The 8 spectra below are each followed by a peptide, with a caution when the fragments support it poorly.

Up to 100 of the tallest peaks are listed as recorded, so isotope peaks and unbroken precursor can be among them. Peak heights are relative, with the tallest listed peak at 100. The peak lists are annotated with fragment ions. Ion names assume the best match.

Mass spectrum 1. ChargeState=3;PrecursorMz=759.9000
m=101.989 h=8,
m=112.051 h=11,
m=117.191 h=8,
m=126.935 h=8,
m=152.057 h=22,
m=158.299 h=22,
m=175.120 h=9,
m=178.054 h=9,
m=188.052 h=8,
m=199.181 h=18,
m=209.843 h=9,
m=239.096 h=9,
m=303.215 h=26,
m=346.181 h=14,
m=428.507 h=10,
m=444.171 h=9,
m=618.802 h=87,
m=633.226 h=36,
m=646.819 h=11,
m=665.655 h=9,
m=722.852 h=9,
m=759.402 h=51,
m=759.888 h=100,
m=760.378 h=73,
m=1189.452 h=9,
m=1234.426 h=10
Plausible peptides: unidentified

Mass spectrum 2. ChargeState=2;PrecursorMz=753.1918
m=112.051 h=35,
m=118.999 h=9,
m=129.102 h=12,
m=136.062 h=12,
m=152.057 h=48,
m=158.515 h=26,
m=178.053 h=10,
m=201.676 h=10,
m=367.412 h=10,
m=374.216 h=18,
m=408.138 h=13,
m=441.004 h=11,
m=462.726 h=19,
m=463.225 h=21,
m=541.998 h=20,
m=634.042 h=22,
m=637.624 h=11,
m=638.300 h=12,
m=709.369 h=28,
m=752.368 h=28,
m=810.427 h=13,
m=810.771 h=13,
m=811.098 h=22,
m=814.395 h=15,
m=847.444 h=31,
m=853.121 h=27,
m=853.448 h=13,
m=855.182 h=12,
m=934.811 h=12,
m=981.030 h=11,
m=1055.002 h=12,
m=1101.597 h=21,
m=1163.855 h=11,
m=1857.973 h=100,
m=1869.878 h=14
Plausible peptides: no peptide assigned

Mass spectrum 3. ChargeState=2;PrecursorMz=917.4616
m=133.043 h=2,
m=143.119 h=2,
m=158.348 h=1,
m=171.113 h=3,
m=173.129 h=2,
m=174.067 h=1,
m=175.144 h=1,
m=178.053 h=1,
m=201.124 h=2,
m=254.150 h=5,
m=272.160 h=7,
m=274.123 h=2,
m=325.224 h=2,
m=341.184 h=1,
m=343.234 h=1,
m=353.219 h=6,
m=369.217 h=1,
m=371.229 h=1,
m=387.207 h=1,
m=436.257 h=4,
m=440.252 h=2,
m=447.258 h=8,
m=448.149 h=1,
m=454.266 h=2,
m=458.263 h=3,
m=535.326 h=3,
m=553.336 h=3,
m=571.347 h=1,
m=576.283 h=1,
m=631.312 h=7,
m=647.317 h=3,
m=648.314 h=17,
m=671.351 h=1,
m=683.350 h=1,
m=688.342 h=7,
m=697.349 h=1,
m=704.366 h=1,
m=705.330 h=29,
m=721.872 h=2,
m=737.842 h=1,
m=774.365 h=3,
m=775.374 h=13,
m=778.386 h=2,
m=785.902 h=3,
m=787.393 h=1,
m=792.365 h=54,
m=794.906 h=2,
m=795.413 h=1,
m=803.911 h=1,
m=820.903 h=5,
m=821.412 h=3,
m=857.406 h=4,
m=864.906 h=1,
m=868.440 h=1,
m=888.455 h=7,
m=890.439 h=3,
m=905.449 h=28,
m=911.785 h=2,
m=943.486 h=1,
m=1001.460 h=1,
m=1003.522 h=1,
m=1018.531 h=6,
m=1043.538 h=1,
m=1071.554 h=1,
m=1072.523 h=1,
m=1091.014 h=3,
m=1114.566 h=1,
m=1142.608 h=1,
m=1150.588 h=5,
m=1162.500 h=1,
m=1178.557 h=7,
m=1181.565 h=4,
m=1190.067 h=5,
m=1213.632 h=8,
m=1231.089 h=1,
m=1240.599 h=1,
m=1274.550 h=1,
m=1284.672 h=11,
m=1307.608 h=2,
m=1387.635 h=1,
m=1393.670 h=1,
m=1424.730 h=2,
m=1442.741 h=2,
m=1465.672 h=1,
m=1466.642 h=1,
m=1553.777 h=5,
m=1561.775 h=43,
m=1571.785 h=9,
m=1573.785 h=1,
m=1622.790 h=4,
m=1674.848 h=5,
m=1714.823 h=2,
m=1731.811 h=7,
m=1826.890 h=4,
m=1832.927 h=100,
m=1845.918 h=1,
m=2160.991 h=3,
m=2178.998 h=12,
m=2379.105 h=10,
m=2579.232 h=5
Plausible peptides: no reliable match

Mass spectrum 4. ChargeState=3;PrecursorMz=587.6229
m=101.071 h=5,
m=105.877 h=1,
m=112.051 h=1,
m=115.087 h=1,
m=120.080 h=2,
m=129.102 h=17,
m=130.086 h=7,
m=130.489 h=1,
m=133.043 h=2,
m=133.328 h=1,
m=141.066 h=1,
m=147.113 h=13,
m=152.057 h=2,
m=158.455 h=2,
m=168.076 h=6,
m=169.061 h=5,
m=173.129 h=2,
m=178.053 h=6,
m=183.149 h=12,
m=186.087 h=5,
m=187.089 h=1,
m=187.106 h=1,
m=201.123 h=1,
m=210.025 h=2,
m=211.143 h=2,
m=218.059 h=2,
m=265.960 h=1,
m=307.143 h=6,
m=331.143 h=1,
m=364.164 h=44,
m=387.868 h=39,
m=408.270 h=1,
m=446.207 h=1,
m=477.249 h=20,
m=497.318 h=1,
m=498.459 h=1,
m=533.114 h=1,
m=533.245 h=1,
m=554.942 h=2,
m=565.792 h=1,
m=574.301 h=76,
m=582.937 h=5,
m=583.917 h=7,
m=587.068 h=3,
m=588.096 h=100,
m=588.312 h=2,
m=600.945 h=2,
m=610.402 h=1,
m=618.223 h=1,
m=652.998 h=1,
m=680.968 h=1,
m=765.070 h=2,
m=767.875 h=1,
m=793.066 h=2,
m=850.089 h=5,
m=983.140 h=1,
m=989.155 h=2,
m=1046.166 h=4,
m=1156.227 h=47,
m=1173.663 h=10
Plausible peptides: no peptide assigned

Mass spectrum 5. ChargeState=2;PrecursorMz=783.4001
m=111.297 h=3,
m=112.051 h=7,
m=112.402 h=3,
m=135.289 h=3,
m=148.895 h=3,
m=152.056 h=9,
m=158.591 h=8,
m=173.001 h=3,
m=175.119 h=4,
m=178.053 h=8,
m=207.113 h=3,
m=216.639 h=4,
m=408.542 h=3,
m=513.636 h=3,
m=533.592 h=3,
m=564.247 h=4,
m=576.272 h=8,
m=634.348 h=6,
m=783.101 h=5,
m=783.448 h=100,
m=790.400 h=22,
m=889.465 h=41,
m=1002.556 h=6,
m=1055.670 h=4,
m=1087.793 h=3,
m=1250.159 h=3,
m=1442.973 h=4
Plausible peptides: unassigned

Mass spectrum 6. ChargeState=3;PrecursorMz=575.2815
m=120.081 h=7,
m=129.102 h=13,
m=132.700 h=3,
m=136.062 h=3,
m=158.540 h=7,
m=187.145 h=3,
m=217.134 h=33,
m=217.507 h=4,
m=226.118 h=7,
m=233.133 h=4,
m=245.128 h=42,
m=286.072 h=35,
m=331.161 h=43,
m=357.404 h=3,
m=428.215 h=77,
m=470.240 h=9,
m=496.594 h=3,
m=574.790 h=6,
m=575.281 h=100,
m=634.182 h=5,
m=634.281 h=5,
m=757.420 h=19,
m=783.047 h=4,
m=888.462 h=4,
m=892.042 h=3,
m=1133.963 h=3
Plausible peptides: unknown

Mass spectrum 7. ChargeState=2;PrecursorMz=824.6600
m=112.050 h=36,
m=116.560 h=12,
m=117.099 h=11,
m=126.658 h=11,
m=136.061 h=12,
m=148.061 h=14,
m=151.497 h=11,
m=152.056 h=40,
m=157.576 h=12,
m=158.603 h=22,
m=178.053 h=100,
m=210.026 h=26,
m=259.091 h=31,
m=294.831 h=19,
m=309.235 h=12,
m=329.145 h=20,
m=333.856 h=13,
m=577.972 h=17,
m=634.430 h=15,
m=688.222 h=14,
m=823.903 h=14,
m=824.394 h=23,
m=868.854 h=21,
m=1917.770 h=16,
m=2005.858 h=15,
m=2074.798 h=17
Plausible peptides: none found

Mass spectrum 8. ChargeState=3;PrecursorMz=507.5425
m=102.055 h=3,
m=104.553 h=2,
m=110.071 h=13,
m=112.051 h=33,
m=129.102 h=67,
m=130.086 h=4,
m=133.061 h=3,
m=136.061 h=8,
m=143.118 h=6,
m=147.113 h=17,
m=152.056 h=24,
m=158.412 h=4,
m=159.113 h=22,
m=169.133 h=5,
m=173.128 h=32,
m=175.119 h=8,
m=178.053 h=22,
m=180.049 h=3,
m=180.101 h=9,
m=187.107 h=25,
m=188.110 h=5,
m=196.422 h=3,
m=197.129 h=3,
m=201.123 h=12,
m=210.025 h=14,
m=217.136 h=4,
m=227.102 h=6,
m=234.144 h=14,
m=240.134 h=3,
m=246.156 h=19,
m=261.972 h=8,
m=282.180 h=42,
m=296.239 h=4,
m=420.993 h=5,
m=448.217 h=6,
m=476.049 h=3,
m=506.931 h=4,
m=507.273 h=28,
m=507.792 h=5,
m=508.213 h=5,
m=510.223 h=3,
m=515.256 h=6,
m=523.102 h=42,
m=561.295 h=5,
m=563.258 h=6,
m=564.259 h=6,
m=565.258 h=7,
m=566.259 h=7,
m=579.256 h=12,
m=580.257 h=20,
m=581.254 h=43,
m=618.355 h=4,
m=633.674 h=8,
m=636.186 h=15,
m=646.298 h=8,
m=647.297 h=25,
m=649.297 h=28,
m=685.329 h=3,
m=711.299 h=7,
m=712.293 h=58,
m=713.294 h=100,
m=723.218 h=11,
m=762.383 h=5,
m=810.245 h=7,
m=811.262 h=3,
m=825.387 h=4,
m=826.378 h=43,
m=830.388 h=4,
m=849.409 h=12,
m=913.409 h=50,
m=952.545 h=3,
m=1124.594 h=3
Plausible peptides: no confident match

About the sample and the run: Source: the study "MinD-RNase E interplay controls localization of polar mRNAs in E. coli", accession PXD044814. Organism: Escherichia coli. Digested with trypsin. Instrument | Q Exactive Plus. Fragments with a clear isotope pattern were recalculated as singly charged ions.